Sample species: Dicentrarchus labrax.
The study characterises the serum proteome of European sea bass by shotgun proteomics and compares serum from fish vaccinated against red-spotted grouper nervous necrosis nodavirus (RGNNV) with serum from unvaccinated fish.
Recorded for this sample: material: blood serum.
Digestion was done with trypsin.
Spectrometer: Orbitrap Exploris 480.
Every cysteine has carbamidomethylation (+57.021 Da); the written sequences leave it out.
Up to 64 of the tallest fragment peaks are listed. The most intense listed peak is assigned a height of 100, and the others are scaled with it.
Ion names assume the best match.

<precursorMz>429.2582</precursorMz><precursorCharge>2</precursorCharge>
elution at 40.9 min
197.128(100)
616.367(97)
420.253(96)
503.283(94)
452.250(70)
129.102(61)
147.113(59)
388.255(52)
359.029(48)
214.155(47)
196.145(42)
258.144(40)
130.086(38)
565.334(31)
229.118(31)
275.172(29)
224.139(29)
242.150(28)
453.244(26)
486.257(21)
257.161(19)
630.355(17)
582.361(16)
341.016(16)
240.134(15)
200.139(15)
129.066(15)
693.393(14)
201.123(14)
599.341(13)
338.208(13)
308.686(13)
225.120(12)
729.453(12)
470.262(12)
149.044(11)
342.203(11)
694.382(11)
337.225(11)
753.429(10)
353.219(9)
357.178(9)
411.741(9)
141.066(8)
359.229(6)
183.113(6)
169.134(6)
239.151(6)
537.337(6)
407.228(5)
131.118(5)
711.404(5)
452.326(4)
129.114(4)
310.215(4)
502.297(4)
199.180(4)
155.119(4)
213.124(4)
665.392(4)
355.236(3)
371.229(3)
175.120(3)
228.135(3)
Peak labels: 129.102 = y1-18, 130.086 = y1-17, 147.113 = y1, 201.123 = internal LD-28, 214.155 = a2, 224.139 = b2-18, 225.120 = b2-17, 229.118 = internal LD, 242.150 = b2, 257.161 = y2-18, 258.144 = y2-17, 275.172 = y2, 308.686 = y5(2+), 337.225 = b3-18, 338.208 = b3-17, 342.203 = internal LLD, 355.236 = b3, 357.178 = internal DLQ, 371.229 = y3-17, 388.255 = y3, 420.253 = parent-18(2+), 452.250 = b4-18, 470.262 = b4, 486.257 = y4-17, 503.283 = y4, 565.334 = b5-18, 599.341 = y5-17, 616.367 = y5, 693.393 = b6-18, 694.382 = b6-17, 711.404 = b6, 729.453 = y6
First choice: QLLDLQK, 0.99
Chemical formula: C38H68N10O12 | Monoisotopic mass: 856.5018 Da | Precursor mass error: +0.0 ppm | Matched intensity: 70% | Bonds covered: 6 of 6 | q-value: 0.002 | Source protein: B30.2/SPRY domain-containing protein (si:ch211-14a17.10, A0A8P4GA14) | Protein positions: 882-888